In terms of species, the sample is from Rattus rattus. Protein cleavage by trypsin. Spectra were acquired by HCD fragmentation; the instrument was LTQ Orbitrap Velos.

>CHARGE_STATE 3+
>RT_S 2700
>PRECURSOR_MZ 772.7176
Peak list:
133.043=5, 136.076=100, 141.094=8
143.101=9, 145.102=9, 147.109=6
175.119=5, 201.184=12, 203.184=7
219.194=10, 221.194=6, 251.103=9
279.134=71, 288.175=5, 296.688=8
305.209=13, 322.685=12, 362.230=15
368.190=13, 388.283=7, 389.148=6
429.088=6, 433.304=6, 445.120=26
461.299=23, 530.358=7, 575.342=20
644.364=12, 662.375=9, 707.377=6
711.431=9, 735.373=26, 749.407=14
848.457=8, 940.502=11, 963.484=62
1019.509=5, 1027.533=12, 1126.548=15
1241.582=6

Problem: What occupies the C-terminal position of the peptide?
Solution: Tyrosine, symbol Y.

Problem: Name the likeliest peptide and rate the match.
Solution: [+304.2054]-GVNC[+57.0215]IDYYSGGDK[+304.2054]PY 0.99

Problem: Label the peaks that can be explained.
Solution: immonium Y at 136.076, y2 at 279.134, b6 at 963.484, b4 at 735.373, b2 at 461.299, b3 at 575.342, b1 at 362.230, b7 at 1126.548, cleaved tag at 305.209, y7 at 1027.533, y6 at 940.502, y3 at 711.431, int. GGDK[+304.2054] at 662.375, int. YS at 251.103, b5 at 848.457, int. K[+304.2054]P at 530.358, a2 at 433.304, a4 at 707.377, int. C[+57.0215]ID at 389.148, b13(2+) at 1019.509, immonium C(cam) at 133.043

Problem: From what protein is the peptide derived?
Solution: Coatomer subunit beta' (Copb2, O35142, Rattus norvegicus), residues 187 to 201.

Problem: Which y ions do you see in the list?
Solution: y2, y3, y6 and y7.